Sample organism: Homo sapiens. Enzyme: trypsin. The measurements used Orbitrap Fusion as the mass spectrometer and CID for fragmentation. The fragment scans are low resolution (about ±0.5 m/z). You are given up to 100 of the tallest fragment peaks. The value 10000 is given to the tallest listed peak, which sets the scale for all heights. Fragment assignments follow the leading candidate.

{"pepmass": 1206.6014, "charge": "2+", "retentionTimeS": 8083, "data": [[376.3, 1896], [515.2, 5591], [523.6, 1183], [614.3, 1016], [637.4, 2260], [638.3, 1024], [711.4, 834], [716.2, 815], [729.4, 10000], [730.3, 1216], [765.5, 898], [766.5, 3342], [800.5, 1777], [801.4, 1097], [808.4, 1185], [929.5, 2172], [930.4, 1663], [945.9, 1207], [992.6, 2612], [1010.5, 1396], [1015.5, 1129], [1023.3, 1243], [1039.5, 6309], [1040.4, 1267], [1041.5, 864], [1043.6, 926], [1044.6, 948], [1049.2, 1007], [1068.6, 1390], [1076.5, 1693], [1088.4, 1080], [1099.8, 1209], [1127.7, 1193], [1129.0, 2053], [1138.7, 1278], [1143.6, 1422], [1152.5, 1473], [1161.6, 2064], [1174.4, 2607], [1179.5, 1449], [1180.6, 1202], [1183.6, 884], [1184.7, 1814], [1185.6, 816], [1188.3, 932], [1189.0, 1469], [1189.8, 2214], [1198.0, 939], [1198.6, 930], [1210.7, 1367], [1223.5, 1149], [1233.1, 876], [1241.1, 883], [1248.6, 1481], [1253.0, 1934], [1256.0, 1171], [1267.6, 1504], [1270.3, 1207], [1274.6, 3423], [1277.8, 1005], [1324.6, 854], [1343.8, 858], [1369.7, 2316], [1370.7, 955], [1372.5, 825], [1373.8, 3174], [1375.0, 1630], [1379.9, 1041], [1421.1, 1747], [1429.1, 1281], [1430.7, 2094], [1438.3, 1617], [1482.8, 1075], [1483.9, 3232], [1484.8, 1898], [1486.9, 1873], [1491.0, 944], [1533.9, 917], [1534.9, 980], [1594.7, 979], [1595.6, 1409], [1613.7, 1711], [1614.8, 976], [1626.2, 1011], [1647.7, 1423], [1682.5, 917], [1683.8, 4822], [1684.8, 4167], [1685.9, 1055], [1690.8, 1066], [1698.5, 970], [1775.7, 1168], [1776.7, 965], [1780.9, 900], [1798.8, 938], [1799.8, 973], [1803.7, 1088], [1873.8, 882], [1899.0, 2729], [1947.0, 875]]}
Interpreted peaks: 376.3 y(1) +K[TMT6plex], 637.4 y(3) +NF, 766.5 y(4) +E, 1039.5 y(6) +C[Carbamidomethyl]I, 1138.7 y(7) +V, 1369.7 y(9) +C[Carbamidomethyl]A, 1483.9 y(10) +N, 1683.8 y(12) +AE, 1798.8 y(13) +D, 515.2 b(3) +[TMT6plex]-GID, 614.3 b(4) +V, 729.4 b(5) +D, 800.5 b(6) +A, 929.5 b(7) +E, 1043.6 b(8) +N, 1274.6 b(10) +C[Carbamidomethyl]A, 1373.8 b(11) +V, 1533.9 b(12) +C[Carbamidomethyl], 711.4 b(5)-H2O, 638.3 y(3) isotope, 730.3 b(5) isotope, 801.4 b(6) isotope, 1040.4 y(6) isotope, 1370.7 y(9) isotope, 1484.8 y(10) isotope, 1534.9 b(12) isotope, 1684.8 y(12) isotope, 1799.8 y(13) isotope
Rank 1: [TMT6plex]-GIDVDAENC[Carbamidomethyl]AVC[Carbamidomethyl]IENFK[TMT6plex] (0.99)
Precursor mass error: +0.7 ppm; Bond coverage: 12 of 16; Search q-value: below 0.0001; Protein's organism: Homo sapiens; Measured neutral mass: 2411.188 Da; Order not shown by the fragments: G1-D3, C9-A10, N15-F16